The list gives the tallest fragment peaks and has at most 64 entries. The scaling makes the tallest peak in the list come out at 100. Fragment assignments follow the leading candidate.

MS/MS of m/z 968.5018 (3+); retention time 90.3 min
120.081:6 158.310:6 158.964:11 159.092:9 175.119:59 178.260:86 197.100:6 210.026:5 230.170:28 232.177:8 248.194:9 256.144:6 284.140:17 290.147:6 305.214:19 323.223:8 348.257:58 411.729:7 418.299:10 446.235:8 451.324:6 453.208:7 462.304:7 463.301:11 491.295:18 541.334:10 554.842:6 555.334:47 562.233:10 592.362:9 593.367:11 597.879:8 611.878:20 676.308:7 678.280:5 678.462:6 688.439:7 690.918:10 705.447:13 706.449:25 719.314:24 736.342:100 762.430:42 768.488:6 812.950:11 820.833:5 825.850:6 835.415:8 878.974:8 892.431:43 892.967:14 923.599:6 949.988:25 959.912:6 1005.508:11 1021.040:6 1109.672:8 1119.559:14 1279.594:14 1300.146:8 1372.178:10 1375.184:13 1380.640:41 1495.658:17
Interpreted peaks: y1 +R 175.119 | y2 +D 290.147 | y3 +Y 453.208 | y5 +PW 736.342 | y6 +V 835.415 | y7 +G 892.431 | y8 +I 1005.508 | y9 +N 1119.559 | y10 +C[+57.0215] 1279.594 | y11 +T 1380.640 | y12 +D 1495.658 | b1 +[+304.2071]-W 491.295 | b2 +K[+304.2071] 923.599 | b2 2+ 462.304 | b4 +GE 1109.672 | b4 2+ 555.334 | b5 2+ +L 611.878 | b7 2+ +WD 762.430 | b8 2+ +T 812.950 | b9 2+ +C[+57.0215] 892.967 | b10 2+ +N 949.988 | y5-NH3 719.314 | a1 463.301 | internal PW-CO 256.144 | internal PW 284.140 | internal PWYD 562.233 | W immonium 159.092 | intact tag 305.214
Candidate peptides:
  [+304.2071]-WK[+304.2071]GELWDTC[+57.0215]NIGVPWYDR	0.99
Elemental formula: C122[13C]14H197N29[15N]4O35S
Monoisotopic mass: 2902.4722 Da
Explained intensity: 58%
Bonds covered: 15 of 17
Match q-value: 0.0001
Species: Mus musculus
Measured neutral mass: 2902.484 Da

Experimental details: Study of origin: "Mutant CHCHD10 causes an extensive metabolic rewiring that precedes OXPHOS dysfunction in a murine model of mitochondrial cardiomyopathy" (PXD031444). Derived from Mus musculus. Conditions of this sample: material: heart. Digestion protease: trypsin. Acquisition: HCD on Orbitrap Fusion Lumos.